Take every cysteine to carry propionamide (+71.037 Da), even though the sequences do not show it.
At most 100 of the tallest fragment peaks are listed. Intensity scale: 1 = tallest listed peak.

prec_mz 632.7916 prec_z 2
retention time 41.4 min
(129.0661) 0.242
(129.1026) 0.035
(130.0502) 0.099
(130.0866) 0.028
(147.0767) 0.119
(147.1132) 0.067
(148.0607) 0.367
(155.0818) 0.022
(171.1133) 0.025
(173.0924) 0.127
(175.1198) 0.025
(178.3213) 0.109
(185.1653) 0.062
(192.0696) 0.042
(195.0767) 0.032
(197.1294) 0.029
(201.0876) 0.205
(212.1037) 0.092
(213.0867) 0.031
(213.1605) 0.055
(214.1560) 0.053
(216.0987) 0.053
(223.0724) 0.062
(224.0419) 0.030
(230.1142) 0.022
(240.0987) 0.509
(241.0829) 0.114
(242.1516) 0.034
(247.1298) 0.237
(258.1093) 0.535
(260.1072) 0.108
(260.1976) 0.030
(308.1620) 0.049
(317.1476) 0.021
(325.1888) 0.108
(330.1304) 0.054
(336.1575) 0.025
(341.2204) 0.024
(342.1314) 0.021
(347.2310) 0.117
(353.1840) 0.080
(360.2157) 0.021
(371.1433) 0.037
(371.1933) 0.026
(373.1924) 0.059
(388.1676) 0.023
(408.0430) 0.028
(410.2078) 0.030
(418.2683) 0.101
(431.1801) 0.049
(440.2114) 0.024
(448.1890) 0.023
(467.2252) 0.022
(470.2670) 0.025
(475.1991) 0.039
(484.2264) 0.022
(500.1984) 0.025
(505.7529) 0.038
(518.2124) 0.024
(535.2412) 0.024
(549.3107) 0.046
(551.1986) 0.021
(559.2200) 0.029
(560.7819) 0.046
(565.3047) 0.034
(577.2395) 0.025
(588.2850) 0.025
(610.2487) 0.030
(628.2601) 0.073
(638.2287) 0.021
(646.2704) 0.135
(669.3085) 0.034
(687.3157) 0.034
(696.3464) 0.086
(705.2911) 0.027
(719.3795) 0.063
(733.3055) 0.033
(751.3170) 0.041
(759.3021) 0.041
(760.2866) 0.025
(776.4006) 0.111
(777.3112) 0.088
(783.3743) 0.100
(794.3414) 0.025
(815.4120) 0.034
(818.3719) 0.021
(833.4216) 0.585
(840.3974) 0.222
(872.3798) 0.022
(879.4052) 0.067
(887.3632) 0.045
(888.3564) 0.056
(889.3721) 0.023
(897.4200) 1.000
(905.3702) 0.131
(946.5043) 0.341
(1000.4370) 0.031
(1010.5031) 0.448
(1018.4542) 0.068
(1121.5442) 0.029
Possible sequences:
#1 AEETSQMQLVE, probability 0.99
Elemental formula: C51H85N13O22S | Calculated mass: 1263.5653 Da | Precursor mass error: +2.7 ppm | Share of listed intensity explained: 23% | Backbone bonds with an ion: 9 of 10 | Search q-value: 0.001 | Observed mass: 1263.569 Da | Peptide ends: one end was not made by the enzyme
Fragment ions: 148.0607: y1 +E, 247.1298: y2 +V, 360.2157: y3 +L, 201.0876: b2 +AE, 330.1304: b3 +E, 431.1801: b4 +T, 518.2124: b5 +S, 646.2704: b6 +Q, 777.3112: b7 +M, 905.3702: b8 +Q, 1018.4542: b9 +L, 130.0502: y1-H2O, 470.2670: y4-H2O, 500.1984: b5-H2O, 628.2601: b6-H2O, 759.3021: b7-H2O, 760.2866: b7-NH3, 887.3632: b8-H2O, 1000.4370: b9-H2O, 173.0924: a2, 317.1476: int(TSQ), 341.2204: int(QLV), 373.1924: int(MQL), 388.1676: int(QMQ), 448.1890: int(TSQM), 475.1991: int(SQMQ)

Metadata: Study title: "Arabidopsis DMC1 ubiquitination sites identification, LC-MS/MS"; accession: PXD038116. Experimental condition: organism: Arabidopsis thaliana; material: recombinant DMC1 protein purified from Escherichia coli; treatment: in vitro ubiquitination assay. The sample was digested using trypsin. Measured on Orbitrap Fusion Lumos.